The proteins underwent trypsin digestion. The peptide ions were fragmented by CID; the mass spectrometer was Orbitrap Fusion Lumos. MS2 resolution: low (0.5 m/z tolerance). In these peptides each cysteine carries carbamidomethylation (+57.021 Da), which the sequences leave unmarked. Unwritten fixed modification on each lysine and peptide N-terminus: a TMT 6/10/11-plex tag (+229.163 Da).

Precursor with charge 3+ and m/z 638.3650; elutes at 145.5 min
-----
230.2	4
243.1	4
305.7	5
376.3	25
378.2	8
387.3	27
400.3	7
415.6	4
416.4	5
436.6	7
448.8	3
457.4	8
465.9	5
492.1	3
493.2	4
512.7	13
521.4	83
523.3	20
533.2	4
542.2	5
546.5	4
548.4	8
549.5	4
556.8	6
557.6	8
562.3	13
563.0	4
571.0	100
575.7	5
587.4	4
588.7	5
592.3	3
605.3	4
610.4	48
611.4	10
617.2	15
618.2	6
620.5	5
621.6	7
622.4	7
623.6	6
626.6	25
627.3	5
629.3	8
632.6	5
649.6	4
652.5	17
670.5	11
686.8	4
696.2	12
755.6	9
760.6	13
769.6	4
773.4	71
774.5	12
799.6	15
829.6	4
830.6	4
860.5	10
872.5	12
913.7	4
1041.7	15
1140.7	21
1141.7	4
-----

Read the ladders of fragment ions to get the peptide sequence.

Taking the precursor at m/z 638.3650 with its charge of 3+, we get a neutral mass of 1912.073 Da.

y-ion ladder, read starting at the C-terminus, from H2O plus a proton (19.018):
y1 376.3: +357.3 = K(+229.16)
y2 523.3: +147.0 = a mass that would fit F, or M(+15.99)
y3 610.4: +87.1 = S
y4 773.4: +163.0 = Y
y5 872.5: +99.1 = V
Interval from the last y ion to the full peptide (MH+): 1040.6 = a stretch of undetermined residues

Start at 1.007 (a proton) and follow the b series from the N-terminus:
b? 670.5: +669.5 = a stretch of undetermined residues
b? 799.6: +129.1 = E
b? 913.7: +114.1 = N
b? 1041.7: +128.0 = Q
b? 1140.7: +99.0 = V

Result: (669.5 Da)ENQVYS(147.0 Da)K, incomplete where a mass is shown.

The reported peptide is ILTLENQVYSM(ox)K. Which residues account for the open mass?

- (tmt)-ILTL: calculated 669.463, observed 669.5
- M(ox): calculated 147.035, observed 147.0
The whole peptide comes to 1912.075 Da, against 1912.073 measured.

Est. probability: 99%
Assigned peaks:
305.7 y3²⁺
376.3 y1
387.3 y4²⁺
457.4 b6²⁺
521.4 b7²⁺
523.3 y2
571.0 b8²⁺
592.3 y3-H2O
610.4 y3
611.4 y3 iso1
622.4 y8²⁺
652.5 b4-H2O or b9²⁺
670.5 b4
696.2 b10²⁺
760.6 b11-H2O²⁺
769.6 b11²⁺
773.4 y4
774.5 y4 iso1
799.6 b5
872.5 y5
913.7 b6
1041.7 b7
1140.7 b8
1141.7 b8 iso1